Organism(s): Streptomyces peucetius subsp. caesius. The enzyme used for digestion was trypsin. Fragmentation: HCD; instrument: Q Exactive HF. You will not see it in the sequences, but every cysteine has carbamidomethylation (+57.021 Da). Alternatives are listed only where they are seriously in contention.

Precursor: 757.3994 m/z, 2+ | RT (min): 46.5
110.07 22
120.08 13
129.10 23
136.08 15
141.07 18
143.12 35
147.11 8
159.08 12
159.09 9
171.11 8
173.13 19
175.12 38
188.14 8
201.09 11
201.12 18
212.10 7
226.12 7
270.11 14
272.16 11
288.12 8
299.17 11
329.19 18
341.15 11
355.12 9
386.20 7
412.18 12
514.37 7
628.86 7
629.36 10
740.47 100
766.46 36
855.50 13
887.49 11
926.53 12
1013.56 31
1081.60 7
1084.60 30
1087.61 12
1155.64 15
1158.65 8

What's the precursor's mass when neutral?
The value is 1512.784 Da, the product of (m/z − 1.00728) and 2.

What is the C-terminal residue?
Arginine, written R.

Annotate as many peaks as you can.
740.47 y6; 175.12 y1; 1013.56 y9; 1084.60 y10; 141.07 b2-H2O; 1155.64 y11; 270.11 b3-H2O; 855.50 y7; 159.08 b2; 412.18 b5-H2O; 926.53 y8; 201.09 internal EA; 341.15 b4-H2O; 288.12 b3; 514.37 y4

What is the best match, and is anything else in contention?
GTEAAASADPELLLR 99%

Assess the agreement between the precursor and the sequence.
Against the calculated m/z of 757.3965, the error is +3.9 ppm.

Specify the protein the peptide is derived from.
Pyruvate dehydrogenase (Acetyl-transferring) E1 component subunit alpha (pdhA, A0ABY6IHU1), residues 42 to 56.

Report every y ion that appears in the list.
y1, y4, y6, y7, y8, y9, y10 and y11.